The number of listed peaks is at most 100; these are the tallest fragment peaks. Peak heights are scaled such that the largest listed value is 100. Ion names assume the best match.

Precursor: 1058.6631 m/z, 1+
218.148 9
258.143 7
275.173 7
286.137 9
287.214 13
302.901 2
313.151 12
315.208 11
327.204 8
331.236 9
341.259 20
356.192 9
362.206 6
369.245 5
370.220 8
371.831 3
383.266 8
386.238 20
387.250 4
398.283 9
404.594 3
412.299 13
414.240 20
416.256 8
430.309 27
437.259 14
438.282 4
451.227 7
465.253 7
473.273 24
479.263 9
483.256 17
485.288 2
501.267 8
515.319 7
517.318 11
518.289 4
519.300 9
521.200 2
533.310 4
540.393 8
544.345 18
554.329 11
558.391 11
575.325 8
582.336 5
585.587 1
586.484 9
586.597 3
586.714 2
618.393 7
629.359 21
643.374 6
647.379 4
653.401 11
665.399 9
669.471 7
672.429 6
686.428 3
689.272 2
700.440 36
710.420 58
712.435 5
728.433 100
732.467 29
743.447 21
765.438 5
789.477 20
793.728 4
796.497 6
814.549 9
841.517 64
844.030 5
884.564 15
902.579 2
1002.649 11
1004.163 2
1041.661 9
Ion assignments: 218.148 (y2+ +AK); 331.236 (y3+ +L); 430.309 (y4+ +V); 558.391 (y5+ +K); 732.467 (y7+ +SS); 789.477 (y8+ +G); 902.579 (y9+ +L); 327.204 (b4+); 414.240 (b5+ +S); 501.267 (b6+ +S); 629.359 (b7+ +K); 728.433 (b8+ +V); 841.517 (b9+ +L); 412.299 (y4-H2O+); 884.564 (y9-H2O+); 483.256 (b6-H2O+); 710.420 (b8-H2O+); 386.238 (a5+); 473.273 (a6+); 700.440 (a8+); 1041.661 (parent-NH3+); 258.143 (internal LGS); 315.208 (internal SKV); 341.259 (internal KVL)
Possible sequences: {"GVLGSSKVLAK": "firm"}
Theoretical neutral mass: 1057.6495 Da
Share of listed intensity explained: 60%
Bonds covered: 8 of 10
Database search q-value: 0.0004
Taxon: Homo sapiens
Neutral mass: 1057.656 Da
Residues the ladder does not order: G1-V2, A10-K11

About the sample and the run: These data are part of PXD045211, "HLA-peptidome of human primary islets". Origin (species): Homo sapiens. Recorded for this sample: material: pancreatic islets; clinical group: non-diabetic donor; treatment: none (untreated); extract: HLA class I-bound peptides (W6/32 immunoprecipitation). The experiment did not involve protease digestion of the sample. Instrument: timsTOF SCP.